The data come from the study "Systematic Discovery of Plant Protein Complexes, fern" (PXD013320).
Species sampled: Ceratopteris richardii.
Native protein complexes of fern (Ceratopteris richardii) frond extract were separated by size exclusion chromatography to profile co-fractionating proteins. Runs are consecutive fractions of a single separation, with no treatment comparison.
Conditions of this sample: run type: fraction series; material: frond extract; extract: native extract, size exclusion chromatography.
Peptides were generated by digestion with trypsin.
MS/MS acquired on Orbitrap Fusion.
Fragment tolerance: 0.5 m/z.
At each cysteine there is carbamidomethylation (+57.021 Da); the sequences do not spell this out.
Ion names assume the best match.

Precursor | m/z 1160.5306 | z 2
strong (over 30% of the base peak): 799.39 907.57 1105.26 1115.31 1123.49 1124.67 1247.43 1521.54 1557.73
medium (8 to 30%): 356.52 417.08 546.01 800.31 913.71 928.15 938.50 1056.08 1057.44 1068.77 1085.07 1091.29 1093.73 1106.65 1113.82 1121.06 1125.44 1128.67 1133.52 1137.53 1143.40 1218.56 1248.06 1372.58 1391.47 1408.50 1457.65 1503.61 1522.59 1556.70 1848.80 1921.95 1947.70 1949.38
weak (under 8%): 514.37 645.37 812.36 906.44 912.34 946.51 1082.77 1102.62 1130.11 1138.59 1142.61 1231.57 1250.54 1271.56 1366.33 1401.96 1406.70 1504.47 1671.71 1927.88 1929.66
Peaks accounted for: 799.39: y7; 912.34: y8 +I; 1142.61: y10 +TE; 1271.56: y11 +E; 1372.58: y12 +T; 1556.70: y14 +PS; 1671.71: y15 +D; 1408.50: b13; 1521.54: b14 +I; 1848.80: b17 +PET; 1947.70: b18 +V; 906.44: y17-H2O^2; 1503.61: b14-H2O; 1929.66: b18-H2O; 800.31: y7 iso1; 1504.47: b14-H2O iso1; 1522.59: b14 iso1
Top hit: DVM(+15.99)ETGDPSTETEIPETVPTR
Confidence: 99%
Mods: oxidation on M3
Calculated monoisotopic mass: 2319.0424 Da
Precursor error: +1.8 ppm
Share of listed intensity explained: 33%
Cleavages seen: 9 of 20
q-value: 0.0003
Organism: Ceratopteris richardii
Order taken from the database: D1-G6, P8-S9, T12-E13, P15-T17, P19-R21